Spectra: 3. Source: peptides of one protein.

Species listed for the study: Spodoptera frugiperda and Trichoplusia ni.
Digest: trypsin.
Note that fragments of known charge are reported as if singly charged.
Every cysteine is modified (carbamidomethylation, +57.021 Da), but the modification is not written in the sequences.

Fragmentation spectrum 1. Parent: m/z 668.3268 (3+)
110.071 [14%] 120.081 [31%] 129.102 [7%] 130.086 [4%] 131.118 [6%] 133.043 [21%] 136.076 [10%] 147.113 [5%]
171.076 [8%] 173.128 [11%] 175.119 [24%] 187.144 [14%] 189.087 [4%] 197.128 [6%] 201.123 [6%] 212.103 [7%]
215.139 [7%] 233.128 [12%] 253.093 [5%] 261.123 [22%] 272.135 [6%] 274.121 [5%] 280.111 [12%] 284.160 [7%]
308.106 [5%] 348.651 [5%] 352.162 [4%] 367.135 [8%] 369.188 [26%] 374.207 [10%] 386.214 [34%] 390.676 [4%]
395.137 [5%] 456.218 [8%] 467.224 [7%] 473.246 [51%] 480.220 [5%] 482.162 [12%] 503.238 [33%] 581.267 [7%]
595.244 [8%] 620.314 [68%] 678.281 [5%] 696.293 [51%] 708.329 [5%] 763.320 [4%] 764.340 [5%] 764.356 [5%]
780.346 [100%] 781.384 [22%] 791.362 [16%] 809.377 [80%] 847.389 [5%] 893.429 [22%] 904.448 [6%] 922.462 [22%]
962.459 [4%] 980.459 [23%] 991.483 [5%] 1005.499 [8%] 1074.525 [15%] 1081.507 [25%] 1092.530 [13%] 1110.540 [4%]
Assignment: TLDHNDIITSLCFSPNR (almost certain)
Peaks accounted for:
imm(H) 110.07
imm(F) 120.08
imm(C(cam)) 133.04
int. TS-H2O 171.08
int. SL-CO 173.13
y1 175.12
a2 187.14
int. TS 189.09
b2-H2O 197.13
int. SL 201.12
int. PN 212.10
b2 215.14
int. DH 253.09
y2-NH3 272.14
int. LC 274.12
int. CF-CO 280.11
int. CF 308.11
b6²⁺ 348.65
int. DHN 367.14
y3-NH3 369.19
y3 386.21
y6²⁺ 390.68
int. CFS 395.14
y4-NH3 456.22
b4 467.22
y4 473.25
int. LDHN 480.22
int. DHND 482.16
b5 581.27
y5 620.31
b6-H2O 678.28
b6 696.29
y6-NH3 763.32
y6 780.35
a7 781.38
b7-H2O 791.36
b7 809.38
y7 893.43
b8-H2O 904.45
b8 922.46
y8 980.46
b9-H2O 1005.50
y9 1081.51
b10-H2O 1092.53
b10 1110.54

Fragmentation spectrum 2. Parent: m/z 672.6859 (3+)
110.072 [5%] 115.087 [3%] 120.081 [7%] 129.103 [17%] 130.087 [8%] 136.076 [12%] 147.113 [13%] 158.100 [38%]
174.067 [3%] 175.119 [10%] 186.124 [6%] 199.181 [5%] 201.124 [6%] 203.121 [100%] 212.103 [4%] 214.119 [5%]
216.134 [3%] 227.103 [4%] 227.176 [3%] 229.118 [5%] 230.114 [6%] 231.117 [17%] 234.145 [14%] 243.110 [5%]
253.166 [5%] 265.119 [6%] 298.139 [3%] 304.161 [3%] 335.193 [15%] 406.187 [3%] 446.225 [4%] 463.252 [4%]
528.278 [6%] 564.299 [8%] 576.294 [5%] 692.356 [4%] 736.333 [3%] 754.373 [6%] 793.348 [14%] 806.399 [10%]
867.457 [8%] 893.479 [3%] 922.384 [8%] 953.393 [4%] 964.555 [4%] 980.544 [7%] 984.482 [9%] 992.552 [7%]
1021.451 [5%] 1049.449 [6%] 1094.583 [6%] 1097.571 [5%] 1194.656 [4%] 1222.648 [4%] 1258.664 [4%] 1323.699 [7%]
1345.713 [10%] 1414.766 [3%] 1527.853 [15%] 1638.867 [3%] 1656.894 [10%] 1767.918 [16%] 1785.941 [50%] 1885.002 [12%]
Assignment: MVEELRPEIINQTQTSK (almost certain)
Peaks accounted for:
y1-H2O 129.10
y1-NH3 130.09
y1 147.11
int. II-CO 199.18
int. VE-CO 201.12
a2 203.12
int. QT-H2O 212.10
y2-H2O 216.13
int. PE 227.10
int. II 227.18
int. VE 229.12
int. QT 230.11
b2 231.12
y2 234.15
int. NQ 243.11
y3 335.19
y4-NH3 446.23
y4 463.25
int. EELR 528.28
y5 564.30
y6 692.36
y7 806.40
y15²⁺ 893.48
b8 984.48
b9 1097.57
y11 1258.66
y12 1414.77
y13 1527.85
y14 1656.89
y15-H2O 1767.92
y15 1785.94
y16 1885.00

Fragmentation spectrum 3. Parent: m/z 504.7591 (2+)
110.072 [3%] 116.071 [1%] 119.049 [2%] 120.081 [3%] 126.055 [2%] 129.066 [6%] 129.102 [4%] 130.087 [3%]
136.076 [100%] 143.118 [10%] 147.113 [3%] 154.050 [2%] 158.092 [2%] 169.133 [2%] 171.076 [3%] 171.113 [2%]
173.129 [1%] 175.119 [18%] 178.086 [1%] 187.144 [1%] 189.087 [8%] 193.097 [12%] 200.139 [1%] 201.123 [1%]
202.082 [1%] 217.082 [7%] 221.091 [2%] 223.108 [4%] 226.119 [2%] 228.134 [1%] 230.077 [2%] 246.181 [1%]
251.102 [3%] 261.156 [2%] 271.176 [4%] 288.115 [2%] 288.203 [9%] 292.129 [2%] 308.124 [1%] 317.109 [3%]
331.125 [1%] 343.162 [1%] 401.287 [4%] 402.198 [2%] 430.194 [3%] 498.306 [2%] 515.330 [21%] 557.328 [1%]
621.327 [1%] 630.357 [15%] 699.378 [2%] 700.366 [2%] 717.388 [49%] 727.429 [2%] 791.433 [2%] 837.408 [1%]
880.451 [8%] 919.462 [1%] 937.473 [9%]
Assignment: AGYSDNIIR (almost certain)
Peaks accounted for:
b2 129.07
imm(Y) 136.08
y1-NH3 158.09
y1 175.12
int. GY-CO 193.10
int. NI-CO 200.14
int. DN-CO 202.08
int. GY 221.09
int. YS-CO 223.11
int. NI 228.13
int. DN 230.08
int. YS 251.10
y2-NH3 271.18
y2 288.20
b3 292.13
int. GYS 308.12
int. SDN 317.11
int. DNI 343.16
y3 401.29
int. SDNI 430.19
y4-NH3 498.31
y4 515.33
y5 630.36
y6-H2O 699.38
y6-NH3 700.37
y6 717.39
y7 880.45
y8-H2O 919.46
y8 937.47

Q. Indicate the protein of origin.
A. Small ribosomal subunit protein RACK1 (LOC118272196, A0A2H1WAA4, Spodoptera frugiperda).

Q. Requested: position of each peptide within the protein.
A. TLDHNDIITSLCFSPNR (229-245), MVEELRPEIINQTQTSK (266-282), AGYSDNIIR (302-310).

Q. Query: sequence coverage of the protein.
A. The peptides include 43 of the 319 residues of the protein (13%).